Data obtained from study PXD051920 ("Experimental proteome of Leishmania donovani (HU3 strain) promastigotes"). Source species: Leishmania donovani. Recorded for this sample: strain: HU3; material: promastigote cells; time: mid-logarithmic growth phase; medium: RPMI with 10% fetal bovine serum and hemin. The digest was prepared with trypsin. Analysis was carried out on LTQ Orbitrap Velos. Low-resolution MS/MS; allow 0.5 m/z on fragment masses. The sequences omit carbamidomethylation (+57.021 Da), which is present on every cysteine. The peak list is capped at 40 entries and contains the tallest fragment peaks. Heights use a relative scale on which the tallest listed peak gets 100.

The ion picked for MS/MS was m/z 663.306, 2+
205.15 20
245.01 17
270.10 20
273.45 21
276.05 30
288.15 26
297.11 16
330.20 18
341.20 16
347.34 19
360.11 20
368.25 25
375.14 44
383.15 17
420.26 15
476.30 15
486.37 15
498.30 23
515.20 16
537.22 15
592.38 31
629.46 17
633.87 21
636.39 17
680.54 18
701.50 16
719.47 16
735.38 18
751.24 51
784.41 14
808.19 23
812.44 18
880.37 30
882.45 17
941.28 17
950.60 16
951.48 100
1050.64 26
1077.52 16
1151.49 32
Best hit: FGAVAEN(deam)CTLDK
Estimated probability: 85%
Other possibilities: something else (15%)
Formula: C56H88N14O21S
Intensity explained: 40%
Backbone bonds with an ion: 7 of 11
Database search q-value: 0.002
Fragment annotation: 951.48 -> y8 | 751.24 -> y6 | 375.14 -> y3 or b4 | 276.05 -> b3 | 880.37 -> y7 | 1050.64 -> y9 | 205.15 -> b2 | 347.34 -> a4 | 245.01 -> y2-17 | 636.39 -> y5 | 476.30 -> y4